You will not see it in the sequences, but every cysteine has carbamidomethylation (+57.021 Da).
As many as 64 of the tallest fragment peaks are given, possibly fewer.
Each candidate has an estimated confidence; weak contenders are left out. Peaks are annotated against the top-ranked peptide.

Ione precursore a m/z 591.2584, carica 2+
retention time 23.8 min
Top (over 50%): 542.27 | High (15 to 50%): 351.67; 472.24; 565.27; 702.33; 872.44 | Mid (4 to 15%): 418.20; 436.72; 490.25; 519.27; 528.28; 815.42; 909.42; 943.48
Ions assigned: 418.20: y(3) +QDR, 565.27: y(4) +F, 702.33: y(5) +H, 351.67: y(5)^2+, 815.42: y(6) +L, 872.44: y(7) +G, 436.72: y(7)^2+, 943.48: y(8) +A, 472.24: y(8)^2+, 519.27: b(6)-H3PO4, 909.42: b(9)-H3PO4, 542.27: precursor-H3PO4^2+
Ranked matches: {"S[Phospho]AAGLHFQDR": "very high"}
Calculated monoisotopic mass: 1180.5026 Da; Backbone bonds with an ion: 6 of 9; Protein's organism: Homo sapiens; Neutral mass: 1180.502 Da; Residues whose order the peaks leave open: S1-A2, Q8-R10

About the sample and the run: The sample originates from Homo sapiens. This study builds and validates an enrichment method, Response Marker Enrichment Analysis, for inferring the effects of drugs on cancer cells from proteomics data. In this phosphoproteomics set, three acute myeloid leukaemia cell lines (P31/FUJ, MV4-11, HL-60) were treated with cytarabine for 2, 6 or 24 hours or left as controls, in triplicate, to build compound activity marker signatures. Experimental condition: strain: HL-60; material: acute myeloid leukaemia cell line cells; health: acute myeloid leukaemia; treatment: cytarabine; dose: 2 µM; time: 2 h; extract: phosphopeptide enrichment (TiO2). Proteolysis: trypsin. Note that the instrument was Q Exactive.